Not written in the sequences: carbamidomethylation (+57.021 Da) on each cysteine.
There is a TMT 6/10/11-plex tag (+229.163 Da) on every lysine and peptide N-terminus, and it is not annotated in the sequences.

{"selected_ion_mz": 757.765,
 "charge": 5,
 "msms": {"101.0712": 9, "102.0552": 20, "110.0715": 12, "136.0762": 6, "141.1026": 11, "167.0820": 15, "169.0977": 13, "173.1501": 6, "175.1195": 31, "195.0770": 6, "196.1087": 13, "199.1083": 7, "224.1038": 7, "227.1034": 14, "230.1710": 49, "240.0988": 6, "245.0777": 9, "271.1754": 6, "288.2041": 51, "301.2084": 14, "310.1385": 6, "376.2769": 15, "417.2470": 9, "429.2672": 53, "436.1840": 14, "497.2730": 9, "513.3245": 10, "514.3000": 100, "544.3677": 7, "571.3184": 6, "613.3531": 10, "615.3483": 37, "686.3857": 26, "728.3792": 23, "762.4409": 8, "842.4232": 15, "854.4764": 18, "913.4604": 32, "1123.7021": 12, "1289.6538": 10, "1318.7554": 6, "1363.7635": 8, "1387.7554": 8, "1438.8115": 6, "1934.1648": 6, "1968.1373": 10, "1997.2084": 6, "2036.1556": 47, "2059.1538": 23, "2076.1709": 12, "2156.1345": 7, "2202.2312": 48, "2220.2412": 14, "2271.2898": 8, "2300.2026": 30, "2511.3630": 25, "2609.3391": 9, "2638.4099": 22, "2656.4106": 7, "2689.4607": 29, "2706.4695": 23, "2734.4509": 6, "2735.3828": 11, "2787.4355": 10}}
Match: AQPSDNAPAKGNKS(ph)PS(ph)PPDGS(ph)PAATPEIR, strong, 95%
Elemental formula: C144[13C]12H256N40[15N]3O59P3
Calculated mass: 3783.7880 Da
Bonds covered: 14 of 28
Organism: Homo sapiens
Observed mass: 3783.789 Da
Annotation: 175.1195: y_1 +R; 288.2041: y_2 +I; 417.2470: y_3 +E; 514.3000: y_4 +P; 615.3483: y_5 +T; 686.3857: y_6 +A; 854.4764: y_8 +PA; 301.2084: b_1 +A; 429.2672: b_2 +Q; 613.3531: b_4 +PS; 728.3792: b_5 +D; 842.4232: b_6 +N; 913.4604: b_7 +A; 1438.8115: b_10 +PAK; 271.1754: y_2-NH3; 497.2730: y_4-NH3; 1289.6538: y_13-H3PO4; 2036.1556: b_14-H3PO4; 2300.2026: b_16-H3PO4; 2609.3391: b_19-H3PO4; 141.1026: AP-CO internal; 169.0977: AP internal; 199.1083: TP internal; 227.1034: PE internal; 310.1385: PPD internal; 101.0712: immonium Q; 102.0552: immonium E; 230.1710: cleaved tag

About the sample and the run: Source organism: Homo sapiens. The peptides come from proteins digested with trypsin. Instrument of acquisition: Q Exactive HF-X. Where isotope peaks gave a fragment's charge, it was converted to its singly charged m/z.